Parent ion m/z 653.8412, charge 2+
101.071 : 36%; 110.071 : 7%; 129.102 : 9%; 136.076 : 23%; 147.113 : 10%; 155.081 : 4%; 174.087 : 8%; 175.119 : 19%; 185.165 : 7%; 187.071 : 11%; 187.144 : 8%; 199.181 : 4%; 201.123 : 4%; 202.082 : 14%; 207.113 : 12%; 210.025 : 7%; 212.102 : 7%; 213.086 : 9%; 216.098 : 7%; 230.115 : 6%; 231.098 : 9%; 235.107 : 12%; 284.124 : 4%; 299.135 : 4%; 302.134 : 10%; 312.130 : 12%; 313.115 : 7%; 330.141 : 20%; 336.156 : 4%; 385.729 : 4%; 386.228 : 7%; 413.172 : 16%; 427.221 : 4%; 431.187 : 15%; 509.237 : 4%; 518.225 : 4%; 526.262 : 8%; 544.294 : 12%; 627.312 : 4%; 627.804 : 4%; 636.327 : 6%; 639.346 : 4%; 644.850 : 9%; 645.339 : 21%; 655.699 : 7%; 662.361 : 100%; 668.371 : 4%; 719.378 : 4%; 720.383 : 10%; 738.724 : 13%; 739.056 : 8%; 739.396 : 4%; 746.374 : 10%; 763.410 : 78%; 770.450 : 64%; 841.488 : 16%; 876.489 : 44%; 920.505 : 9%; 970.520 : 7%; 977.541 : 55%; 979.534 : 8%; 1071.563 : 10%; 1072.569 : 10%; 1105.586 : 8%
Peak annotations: 175.12 [y(1)], 662.36 [y(5)], 763.41 [y(6)], 876.49 [y(7)], 977.54 [y(8)], 202.08 [b(2)], 330.14 [b(3)], 431.19 [b(4)], 544.29 [y(9)-H2O++], 312.13 [b(3)-H2O], 313.12 [b(3)-NH3], 526.26 [b(5)-H2O], 627.31 [b(6)-H2O], 174.09 [a(2)], 212.10 [internal-QT-H2O], 216.10 [internal-SQ], 230.12 [internal-QT], 101.07 [imm. Q], 136.08 [imm. Y]
Call: NSQTLTPYLNR, 99%
Elemental formula: C56H91N17O19
Calculated mass: 1305.6677 Da
Precursor mass error: +0.1 ppm
Intensity explained: 54%
Backbone bonds with an ion: 6 of 10
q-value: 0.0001
Taxon: Synechocystis sp.
Measured neutral mass: 1305.668 Da

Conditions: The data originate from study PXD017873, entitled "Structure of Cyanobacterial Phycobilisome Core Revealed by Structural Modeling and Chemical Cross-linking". The analysed material came from Synechocystis sp. PCC 6803 substr. GT-S. The sample: treatment: BS3 chemical cross-linking. Protease for the digest: trypsin. Data acquired on Q Exactive HF.